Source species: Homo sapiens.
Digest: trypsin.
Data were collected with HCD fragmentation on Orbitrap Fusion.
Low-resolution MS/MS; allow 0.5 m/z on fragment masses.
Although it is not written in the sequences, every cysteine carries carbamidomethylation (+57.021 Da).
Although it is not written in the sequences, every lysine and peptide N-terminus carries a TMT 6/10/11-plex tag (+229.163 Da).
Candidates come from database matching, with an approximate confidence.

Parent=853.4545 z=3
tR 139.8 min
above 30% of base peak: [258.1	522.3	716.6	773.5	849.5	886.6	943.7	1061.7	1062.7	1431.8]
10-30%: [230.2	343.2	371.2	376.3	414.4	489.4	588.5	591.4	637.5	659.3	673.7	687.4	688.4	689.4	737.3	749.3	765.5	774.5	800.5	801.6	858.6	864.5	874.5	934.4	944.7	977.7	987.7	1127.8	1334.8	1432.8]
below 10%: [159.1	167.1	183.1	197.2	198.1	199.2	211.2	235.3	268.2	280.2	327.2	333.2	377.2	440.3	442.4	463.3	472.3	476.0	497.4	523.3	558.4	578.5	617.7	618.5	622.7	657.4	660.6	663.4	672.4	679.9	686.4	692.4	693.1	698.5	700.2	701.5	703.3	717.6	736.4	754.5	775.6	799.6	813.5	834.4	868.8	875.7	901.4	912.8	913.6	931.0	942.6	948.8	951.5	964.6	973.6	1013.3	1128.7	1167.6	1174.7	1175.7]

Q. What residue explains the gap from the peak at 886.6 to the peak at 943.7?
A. It works out to 57.1, which fits glycine (G) (residue mass 57.0).

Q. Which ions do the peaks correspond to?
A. [(522.3, "y4"), (637.5, "y5"), (736.4, "y6"), (849.5, "y7"), (964.6, "y8"), (1061.7, "y9"), (1174.7, "y10"), (1334.8, "y11"), (1431.8, "y12"), (558.4, "b3"), (773.5, "b6"), (886.6, "b7"), (943.7, "b8"), (1127.8, "b10"), (693.1, "b12++"), (799.6, "y14-H2O++"), (948.8, "y18-H2O++"), (698.5, "b5-H2O"), (858.6, "a7"), (716.6, "b5 or y12++"), (523.3, "y4 iso1"), (774.5, "b6 iso1"), (944.7, "b8 iso1"), (1062.7, "y9 iso1"), (1128.7, "b10 iso1"), (1175.7, "y10 iso1"), (1432.8, "y12 iso1")]

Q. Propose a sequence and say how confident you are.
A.
1. TINSAGLGPSPCLPDLVDFVTR - almost certain

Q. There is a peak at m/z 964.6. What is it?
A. You are looking at y8 at m/z 964.6, which corresponds to the last 8 residues (DLVDFVTR), charge 1+.

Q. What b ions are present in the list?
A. b3, b6, b7, b8, b10 and b12.

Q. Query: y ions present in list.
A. y4, y5, y6, y7, y8, y9, y10, y11 and y12.

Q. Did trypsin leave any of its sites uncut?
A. None were missed.